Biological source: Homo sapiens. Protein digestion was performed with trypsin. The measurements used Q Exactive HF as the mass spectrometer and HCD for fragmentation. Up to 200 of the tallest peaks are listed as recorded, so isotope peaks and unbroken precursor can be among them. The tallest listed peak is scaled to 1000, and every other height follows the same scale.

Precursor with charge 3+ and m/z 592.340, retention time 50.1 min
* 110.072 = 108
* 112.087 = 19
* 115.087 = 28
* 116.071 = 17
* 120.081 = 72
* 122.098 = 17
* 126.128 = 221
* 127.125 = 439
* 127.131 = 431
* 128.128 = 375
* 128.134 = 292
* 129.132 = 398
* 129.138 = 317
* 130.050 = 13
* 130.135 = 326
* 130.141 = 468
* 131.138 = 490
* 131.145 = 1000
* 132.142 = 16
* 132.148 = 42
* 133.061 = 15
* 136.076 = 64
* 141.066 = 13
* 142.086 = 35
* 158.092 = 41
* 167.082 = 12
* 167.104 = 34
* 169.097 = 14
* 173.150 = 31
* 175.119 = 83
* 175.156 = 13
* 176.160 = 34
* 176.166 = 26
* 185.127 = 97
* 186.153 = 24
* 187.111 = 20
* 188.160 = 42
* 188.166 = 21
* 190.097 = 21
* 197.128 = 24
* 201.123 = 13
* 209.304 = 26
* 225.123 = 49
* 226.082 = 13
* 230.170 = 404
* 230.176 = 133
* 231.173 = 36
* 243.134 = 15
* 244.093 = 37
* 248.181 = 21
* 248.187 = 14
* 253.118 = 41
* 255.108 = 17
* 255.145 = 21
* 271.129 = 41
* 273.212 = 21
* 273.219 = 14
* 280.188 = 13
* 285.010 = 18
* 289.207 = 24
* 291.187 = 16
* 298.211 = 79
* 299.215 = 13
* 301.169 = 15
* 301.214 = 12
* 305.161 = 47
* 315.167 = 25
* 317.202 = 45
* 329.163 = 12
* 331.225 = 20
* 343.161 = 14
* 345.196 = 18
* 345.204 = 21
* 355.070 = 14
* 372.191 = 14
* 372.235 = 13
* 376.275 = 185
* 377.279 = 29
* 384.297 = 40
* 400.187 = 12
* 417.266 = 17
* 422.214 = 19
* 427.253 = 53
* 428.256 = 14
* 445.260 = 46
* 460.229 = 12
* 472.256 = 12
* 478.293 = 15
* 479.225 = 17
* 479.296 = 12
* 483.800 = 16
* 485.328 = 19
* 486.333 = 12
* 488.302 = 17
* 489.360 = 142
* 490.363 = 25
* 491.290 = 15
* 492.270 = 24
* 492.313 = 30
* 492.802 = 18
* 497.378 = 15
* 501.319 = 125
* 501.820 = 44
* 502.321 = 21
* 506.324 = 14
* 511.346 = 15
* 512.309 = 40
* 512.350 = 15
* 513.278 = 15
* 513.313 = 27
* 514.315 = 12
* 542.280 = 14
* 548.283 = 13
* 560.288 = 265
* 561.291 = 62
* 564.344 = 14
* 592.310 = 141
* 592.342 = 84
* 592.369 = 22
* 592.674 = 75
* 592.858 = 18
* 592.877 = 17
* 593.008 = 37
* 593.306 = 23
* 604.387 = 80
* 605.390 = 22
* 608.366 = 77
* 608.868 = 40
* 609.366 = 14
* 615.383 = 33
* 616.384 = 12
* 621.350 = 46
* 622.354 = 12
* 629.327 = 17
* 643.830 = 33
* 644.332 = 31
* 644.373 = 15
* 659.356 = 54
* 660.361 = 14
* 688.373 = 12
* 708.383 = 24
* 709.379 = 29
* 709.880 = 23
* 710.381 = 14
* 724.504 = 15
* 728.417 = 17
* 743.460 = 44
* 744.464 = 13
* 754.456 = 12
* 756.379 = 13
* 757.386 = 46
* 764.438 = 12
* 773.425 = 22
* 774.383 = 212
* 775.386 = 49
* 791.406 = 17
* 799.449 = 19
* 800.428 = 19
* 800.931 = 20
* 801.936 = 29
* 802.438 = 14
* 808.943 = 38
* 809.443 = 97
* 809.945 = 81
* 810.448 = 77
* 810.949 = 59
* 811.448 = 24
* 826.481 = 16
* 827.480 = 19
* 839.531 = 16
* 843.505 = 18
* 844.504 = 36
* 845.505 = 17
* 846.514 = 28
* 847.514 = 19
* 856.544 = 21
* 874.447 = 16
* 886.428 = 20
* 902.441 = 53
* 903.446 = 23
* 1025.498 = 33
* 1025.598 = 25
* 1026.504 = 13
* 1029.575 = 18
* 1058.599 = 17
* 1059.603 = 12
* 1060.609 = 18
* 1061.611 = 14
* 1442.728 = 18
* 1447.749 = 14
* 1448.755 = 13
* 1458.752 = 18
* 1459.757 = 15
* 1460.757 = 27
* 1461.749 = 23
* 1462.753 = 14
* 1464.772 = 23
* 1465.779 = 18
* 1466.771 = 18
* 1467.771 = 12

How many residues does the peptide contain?
11 residues.

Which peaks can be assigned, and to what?
y1 +K[TMT6plex] 376.275
y2 +I 489.360
y3 +D 604.387
y6++ +QLR 501.319
y8++ +VD 608.366
b1 +[TMT6plex]-S 317.202
b2 +Q 445.260
b3 +D 560.288
b4 +V 659.356
b5 +D 774.383
b6 +Q 902.441
b9++ +LRD 643.830
y4-NH3 743.460
y4-NH3++ 372.235
y5-NH3 856.544
y6-H2O++ 492.313
y6-NH3++ 492.802
b2-H2O 427.253
b3-H2O 542.280
b5-H2O 756.379
a1 289.207
a2 417.266
a6 874.447
p+++ 592.342
int(QDV) 343.161
int(DQLR) 513.278
imm. R-NH3 112.087
whole tag 230.170
reporter 126.128
reporter 127.125
reporter 127.131
reporter 128.128
reporter 128.134
reporter 129.132
reporter 129.138
reporter 130.135
reporter 130.141
reporter 131.138
reporter 131.145
reporter isotope 132.142
reporter isotope 132.148
whole tag isotope 231.173
y1 isotope 377.279
b2-H2O isotope 428.256
y2 isotope 490.363
y6++ isotope 501.820
y6++ 2nd isotope 502.321
b3 isotope 561.291
p+++ isotope 592.674
p+++ 2nd isotope 593.008
y3 isotope 605.390
y8++ isotope 608.868
y8++ 2nd isotope 609.366
b9++ isotope 644.332
b4 isotope 660.361
y4-NH3 isotope 744.464
b5 isotope 775.386
b6 isotope 903.446

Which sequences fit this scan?
#1 [TMT6plex]-SQDVDQLRDIK[TMT6plex] - 0.99